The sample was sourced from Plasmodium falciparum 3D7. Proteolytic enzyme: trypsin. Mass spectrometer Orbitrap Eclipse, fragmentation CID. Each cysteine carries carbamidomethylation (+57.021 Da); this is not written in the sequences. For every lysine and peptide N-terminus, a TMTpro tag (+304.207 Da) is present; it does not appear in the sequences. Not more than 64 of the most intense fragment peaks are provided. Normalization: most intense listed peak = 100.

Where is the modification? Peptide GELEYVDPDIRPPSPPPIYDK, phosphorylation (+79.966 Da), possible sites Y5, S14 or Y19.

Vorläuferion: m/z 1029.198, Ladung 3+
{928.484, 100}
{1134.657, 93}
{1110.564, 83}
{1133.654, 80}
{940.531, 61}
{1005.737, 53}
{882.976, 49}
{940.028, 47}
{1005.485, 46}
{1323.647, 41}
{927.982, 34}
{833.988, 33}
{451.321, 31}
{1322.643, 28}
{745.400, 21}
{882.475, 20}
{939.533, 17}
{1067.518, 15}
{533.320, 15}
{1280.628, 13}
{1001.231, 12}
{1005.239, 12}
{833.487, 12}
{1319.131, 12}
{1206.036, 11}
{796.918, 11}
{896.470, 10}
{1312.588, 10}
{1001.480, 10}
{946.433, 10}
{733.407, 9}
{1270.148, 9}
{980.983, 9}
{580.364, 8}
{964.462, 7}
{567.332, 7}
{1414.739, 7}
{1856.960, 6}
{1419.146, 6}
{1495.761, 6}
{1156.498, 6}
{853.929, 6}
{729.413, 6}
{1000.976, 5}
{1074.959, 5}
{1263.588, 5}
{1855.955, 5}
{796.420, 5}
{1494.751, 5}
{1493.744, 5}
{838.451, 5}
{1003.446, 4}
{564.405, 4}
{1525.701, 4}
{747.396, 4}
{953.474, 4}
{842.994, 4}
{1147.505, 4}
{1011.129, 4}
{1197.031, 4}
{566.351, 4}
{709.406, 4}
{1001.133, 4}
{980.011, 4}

Ion evidence (y(7)^2 at 567.332, y(3) at 729.413 and y(7) at 1133.654) fits S14, not Y19. Localization to S14 is in line with y(12)^2 at 882.475, b(7) at 1110.564 and b(9) at 1322.643; localization to Y5 is not. The site of modification is S14; the peptide is GELEYVDPDIRPPS[Phospho]PPPIYDK.

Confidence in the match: near certain, 99%
Matched peaks:
- y(7) M+1, 1134.66
- b(7), 1110.56
- y(7), 1133.65
- b(9) M+1, 1323.65
- b(14)-H3PO4^2, 927.98
- y(1), 451.32
- b(9), 1322.64
- y(12)^2, 882.48
- y(12)-H3PO4^2, 833.49
- b(5), 896.47
- b(4), 733.41
- y(7)^2, 567.33
- y(10) M+1, 1495.76
- y(3), 729.41
- b(11)^2, 796.42
- y(10), 1494.75
- y(2), 566.35
- y(14)-NH3^2, 980.01